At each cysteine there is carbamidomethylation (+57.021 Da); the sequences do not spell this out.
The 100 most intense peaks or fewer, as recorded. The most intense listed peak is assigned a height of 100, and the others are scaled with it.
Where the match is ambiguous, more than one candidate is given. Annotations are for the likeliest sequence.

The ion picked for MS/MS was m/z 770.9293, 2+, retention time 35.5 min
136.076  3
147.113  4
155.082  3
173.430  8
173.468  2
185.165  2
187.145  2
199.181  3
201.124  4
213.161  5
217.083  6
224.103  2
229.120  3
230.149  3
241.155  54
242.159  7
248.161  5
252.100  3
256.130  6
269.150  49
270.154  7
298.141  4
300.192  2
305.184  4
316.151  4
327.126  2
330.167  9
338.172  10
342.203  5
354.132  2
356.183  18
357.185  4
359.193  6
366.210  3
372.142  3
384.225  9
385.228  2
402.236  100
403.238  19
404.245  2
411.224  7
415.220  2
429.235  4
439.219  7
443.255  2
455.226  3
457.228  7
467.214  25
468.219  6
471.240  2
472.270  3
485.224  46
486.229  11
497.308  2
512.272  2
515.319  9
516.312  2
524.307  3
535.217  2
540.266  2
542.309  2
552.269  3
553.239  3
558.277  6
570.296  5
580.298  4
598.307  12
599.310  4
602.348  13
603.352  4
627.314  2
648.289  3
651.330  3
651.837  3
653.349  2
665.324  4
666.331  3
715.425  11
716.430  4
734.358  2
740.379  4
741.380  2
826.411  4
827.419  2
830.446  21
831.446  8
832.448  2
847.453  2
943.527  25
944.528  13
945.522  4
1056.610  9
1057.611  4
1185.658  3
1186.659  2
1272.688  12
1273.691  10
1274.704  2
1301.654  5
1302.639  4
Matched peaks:
m/z 147.113: y1
m/z 155.082: int(PG)
m/z 201.124: int(IS)
m/z 217.083: int(ES)
m/z 229.120: int(ID)
m/z 230.149: y2-H2O
m/z 241.155: a2
m/z 242.159: a2+i
m/z 248.161: y2
m/z 256.130: int(PGT)
m/z 269.150: b2
m/z 270.154: b2+i
m/z 298.141: int(DIS-H2O)
m/z 305.184: y3
m/z 316.151: int(DIS)
m/z 330.167: int(SEI)
m/z 338.172: b3-H2O
m/z 342.203: int(IID)
m/z 356.183: b3
m/z 357.185: b3+i
m/z 384.225: y4-H2O
m/z 385.228: y4-H2O+i
m/z 402.236: y4
m/z 403.238: y4+i
m/z 404.245: y4+2i
m/z 429.235: int(IDIS)
m/z 457.228: a4
m/z 467.214: b4-H2O
m/z 468.219: b4-H2O+i
m/z 472.270: y9^2
m/z 485.224: b4
m/z 486.229: b4+i
m/z 497.308: y5-H2O
m/z 515.319: y5
m/z 580.298: b5-H2O
m/z 598.307: b5
m/z 599.310: b5+i
m/z 602.348: y6
m/z 603.352: y6+i
m/z 715.425: y7
m/z 716.430: y7+i
m/z 826.411: b7
m/z 827.419: b7+i
m/z 830.446: y8
m/z 831.446: y8+i
m/z 832.448: y8+2i
m/z 943.527: y9
m/z 944.528: y9+i
m/z 1056.610: y10
m/z 1057.611: y10+i
m/z 1185.658: y11
m/z 1186.659: y11+i
m/z 1272.688: y12
m/z 1273.691: y12+i
m/z 1274.704: y12+2i
Suggested sequence: [Delta:H(2)C(2)]-LESEIIDISLPGTK
Chance of being right: 90%
Alternative assignments: nothing close
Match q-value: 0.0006
Protein's organism: Fusobacterium nucleatum
Observed mass: 1539.844 Da
Residues whose order the peaks leave open: L1-E2

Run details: Taxon: Fusobacterium nucleatum subsp. nucleatum ATCC 23726. Conditions of this sample: strain: ATCC 23726. The sample was digested using trypsin. Instrument: Orbitrap Fusion, HCD.